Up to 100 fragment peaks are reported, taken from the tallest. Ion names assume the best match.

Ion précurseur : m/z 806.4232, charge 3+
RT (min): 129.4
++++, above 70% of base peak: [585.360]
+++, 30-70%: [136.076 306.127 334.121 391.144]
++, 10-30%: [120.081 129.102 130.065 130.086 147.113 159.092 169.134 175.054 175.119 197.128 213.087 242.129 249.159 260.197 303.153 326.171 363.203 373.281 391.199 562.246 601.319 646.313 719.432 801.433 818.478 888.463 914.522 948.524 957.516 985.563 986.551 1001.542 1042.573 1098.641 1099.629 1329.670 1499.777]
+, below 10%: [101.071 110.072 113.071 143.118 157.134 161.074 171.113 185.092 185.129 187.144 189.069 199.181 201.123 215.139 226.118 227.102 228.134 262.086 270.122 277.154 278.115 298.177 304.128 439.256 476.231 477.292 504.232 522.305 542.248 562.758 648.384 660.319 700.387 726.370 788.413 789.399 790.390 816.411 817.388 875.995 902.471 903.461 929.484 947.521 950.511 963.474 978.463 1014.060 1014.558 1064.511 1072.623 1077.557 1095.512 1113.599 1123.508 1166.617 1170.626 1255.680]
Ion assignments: 147.11 -> y1, 260.20 -> y2, 373.28 -> y3, 187.14 -> y3 2+, 585.36 -> y5, 700.39 -> y6, 801.43 -> y7, 914.52 -> y8, 985.56 -> y9, 1098.64 -> y10, 818.48 -> y15 2+, 876.00 -> y16 2+, 957.52 -> y17 2+, 1014.06 -> y18 2+, 1042.57 -> y19 2+, 334.12 -> b2, 391.14 -> b3, 504.23 -> b4, 1123.51 -> b9, 562.25 -> b9 2+, 660.32 -> b11 2+, 129.10 -> y1-H2O, 130.09 -> y1-NH3, 948.52 -> y17-H2O 2+, 270.12 -> b2-CH4SO, 306.13 -> a2, 476.23 -> a4, 143.12 -> internal GL-CO, 157.13 -> internal LA-CO, 169.13 -> internal PV-CO, 171.11 -> internal GL, 185.09 -> internal DP-CO, 185.13 -> internal LA, 197.13 -> internal PV, 213.09 -> internal DP, 215.14 -> internal IT, 226.12 -> internal QP, 249.16 -> internal LY-CO, 277.15 -> internal LY, 326.17 -> internal PDI, 439.26 -> internal PDII, 101.07 -> Imm-Q, 136.08 -> Imm-Y, 159.09 -> Imm-W, 1014.56 -> y18 2+ isotope
Candidate peptides: {"M(ox)WGLYDGRQPVLAITDPDIIK": "near certain"}
PTMs: oxidation on M1; Precursor mass error: +0.7 ppm; Intensity explained: 62%; Protein: Cytochrome P450 3A13 (Cyp3a13, Q64464); Measured neutral mass: 2416.248 Da

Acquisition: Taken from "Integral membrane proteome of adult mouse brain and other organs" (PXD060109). The sample material stems from Mus musculus. Conditions of this sample: genotype: wild type; material: intestine; extract: integral membrane fraction (carbonate-extracted); time: adult. Protease used: trypsin.